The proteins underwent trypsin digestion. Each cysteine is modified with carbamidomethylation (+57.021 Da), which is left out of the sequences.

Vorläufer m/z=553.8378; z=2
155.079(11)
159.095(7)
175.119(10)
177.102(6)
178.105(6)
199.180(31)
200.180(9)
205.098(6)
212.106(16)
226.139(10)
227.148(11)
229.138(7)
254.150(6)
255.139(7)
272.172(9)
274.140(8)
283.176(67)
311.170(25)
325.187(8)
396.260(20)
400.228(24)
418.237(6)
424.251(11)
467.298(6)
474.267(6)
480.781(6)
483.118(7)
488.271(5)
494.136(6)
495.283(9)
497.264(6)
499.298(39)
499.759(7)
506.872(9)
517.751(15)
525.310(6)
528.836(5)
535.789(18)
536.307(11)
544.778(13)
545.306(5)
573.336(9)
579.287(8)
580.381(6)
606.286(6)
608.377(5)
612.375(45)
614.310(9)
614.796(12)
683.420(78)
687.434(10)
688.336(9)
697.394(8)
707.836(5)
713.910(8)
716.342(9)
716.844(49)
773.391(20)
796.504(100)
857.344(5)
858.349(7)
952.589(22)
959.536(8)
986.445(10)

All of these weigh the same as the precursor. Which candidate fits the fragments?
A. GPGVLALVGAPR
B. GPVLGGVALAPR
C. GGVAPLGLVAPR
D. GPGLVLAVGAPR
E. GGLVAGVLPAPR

A, peptide GPGVLALVGAPR. Matched b and y ion counts: 14 for A, 7 for B, 4 for C, 11 for D and 2 for E.

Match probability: 99%
Labelled peaks: 155.079 -> b2, 175.119 -> y1, 212.106 -> b3, 254.150 -> PGV internal, 272.172 -> y2, 283.176 -> a4, 311.170 -> b4, 325.187 -> VGAP internal, 396.260 -> a5, 400.228 -> y4, 424.251 -> b5, 467.298 -> a6, 495.283 -> b6, 499.298 -> y5, 580.381 -> a7, 608.377 -> b7, 612.375 -> y6, 683.420 -> y7, 796.504 -> y8, 952.589 -> y10